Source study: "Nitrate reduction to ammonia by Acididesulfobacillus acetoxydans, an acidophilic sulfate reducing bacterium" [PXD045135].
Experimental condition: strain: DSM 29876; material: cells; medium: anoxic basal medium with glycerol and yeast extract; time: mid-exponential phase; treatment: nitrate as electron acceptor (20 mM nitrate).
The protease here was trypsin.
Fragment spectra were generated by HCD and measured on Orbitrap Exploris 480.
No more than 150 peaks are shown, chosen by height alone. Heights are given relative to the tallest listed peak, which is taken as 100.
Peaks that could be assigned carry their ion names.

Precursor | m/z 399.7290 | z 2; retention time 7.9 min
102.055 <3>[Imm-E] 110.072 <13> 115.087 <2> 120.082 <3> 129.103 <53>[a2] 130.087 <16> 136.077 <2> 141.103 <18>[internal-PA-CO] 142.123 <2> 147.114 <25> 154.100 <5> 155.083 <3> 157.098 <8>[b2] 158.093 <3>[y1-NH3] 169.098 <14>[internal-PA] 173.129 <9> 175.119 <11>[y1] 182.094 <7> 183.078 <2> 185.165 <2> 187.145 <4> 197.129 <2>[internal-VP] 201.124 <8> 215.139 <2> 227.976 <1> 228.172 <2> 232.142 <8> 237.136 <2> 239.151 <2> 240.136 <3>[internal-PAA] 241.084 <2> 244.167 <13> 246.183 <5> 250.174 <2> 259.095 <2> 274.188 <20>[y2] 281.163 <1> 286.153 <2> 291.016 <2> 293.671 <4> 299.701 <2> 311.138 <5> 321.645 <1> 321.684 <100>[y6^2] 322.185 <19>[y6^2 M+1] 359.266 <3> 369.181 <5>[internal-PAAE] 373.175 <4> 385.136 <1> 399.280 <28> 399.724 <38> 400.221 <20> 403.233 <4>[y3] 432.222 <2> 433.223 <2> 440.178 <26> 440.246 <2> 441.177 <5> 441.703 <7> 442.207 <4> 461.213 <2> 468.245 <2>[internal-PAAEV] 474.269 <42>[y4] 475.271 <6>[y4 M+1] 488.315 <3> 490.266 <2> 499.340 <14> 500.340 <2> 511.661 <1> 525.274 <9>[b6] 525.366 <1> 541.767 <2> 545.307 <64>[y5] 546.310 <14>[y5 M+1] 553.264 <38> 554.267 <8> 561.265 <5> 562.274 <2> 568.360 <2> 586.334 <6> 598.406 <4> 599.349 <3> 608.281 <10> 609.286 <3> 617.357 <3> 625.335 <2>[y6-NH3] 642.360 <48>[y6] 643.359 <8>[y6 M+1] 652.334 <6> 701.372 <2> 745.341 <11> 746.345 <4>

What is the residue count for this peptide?
8 amino acid residues.

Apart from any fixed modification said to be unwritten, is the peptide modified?
Modifications to report: none.

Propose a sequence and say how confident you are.
GVPAAEVR
Confidence: 99%
Competing matches: nothing close

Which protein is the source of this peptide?
Phenylalanine--tRNA ligase beta subunit (pheT, A0A8S0WEA0), residues 725 to 732.

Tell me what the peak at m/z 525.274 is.
The signal at m/z 525.274 corresponds to b6, namely the first 6 residues (GVPAAE), charge 1+.

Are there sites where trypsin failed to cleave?
None were missed.

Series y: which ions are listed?
y1, y2, y3, y4, y5 and y6.